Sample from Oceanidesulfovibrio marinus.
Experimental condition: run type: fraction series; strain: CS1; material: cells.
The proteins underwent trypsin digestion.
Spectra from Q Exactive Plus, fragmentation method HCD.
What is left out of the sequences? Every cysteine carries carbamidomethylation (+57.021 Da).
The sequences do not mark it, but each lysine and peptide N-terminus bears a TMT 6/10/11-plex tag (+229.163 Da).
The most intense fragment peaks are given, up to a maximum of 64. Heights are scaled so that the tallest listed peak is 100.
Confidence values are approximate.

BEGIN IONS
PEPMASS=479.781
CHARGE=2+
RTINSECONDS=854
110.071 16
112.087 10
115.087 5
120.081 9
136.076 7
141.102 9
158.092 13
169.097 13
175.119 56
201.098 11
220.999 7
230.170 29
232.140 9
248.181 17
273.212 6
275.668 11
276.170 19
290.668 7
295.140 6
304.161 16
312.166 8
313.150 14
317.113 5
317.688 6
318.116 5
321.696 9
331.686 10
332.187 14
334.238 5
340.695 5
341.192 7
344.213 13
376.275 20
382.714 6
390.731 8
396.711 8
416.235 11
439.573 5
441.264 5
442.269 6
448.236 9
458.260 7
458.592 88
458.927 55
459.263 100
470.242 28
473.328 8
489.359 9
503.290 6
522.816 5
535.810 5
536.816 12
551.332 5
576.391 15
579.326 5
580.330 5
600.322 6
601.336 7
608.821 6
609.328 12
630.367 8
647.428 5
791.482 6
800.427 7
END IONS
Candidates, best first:
1) GTELPGR [60%]
2) AESLPGR [5%]
Peak labels (first sequence):
y1	175.119
whole tag	230.170
y1-NH3	158.092
immonium R-NH3	112.087
y2	232.140
y3-NH3	312.166
b4	630.367
y4	442.269